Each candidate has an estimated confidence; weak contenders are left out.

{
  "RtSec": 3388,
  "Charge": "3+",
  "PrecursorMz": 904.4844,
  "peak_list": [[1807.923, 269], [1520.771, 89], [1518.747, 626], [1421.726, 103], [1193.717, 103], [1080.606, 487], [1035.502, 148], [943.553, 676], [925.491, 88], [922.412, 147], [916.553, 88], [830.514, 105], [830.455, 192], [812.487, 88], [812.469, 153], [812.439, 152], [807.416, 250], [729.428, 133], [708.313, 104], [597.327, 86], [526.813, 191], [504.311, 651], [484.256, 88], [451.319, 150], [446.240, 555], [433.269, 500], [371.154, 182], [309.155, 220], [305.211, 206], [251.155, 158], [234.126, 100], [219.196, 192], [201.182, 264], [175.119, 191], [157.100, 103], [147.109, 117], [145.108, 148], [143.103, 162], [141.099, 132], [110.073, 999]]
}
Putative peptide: (itraq8)-QAPQTIHLPSGEILDVFDAAER (prob. 0.99)
PTMs: an iTRAQ 8-plex tag on the N-terminus | Monoisotopic mass: 2710.4233 Da | Precursor error: +3.0 ppm | Intensity explained: 67% | Species: Homo sapiens | Stretches of unproven order: P3-Q4, P9-I13, D15-D18, A19-E21
Fragment annotation: {"175.119": "y1", "446.240": "y4", "922.412": "y8", "1035.502": "y9", "1518.747": "y14", "433.269": "b1", "504.311": "b2", "729.428": "b4", "830.455": "b5", "943.553": "b6", "1080.606": "b7", "1193.717": "b8", "807.416": "y15-H2O^2", "812.469": "b5-H2O", "371.154": "int. PSGE", "597.327": "int. PSGEIL", "110.073": "H immonium", "305.211": "whole tag"}

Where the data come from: The sample derives from Homo sapiens. Recorded for this sample: strain: Calu-3; material: cells. Cleaved with trypsin. For these measurements the instrument was TripleTOF 5600.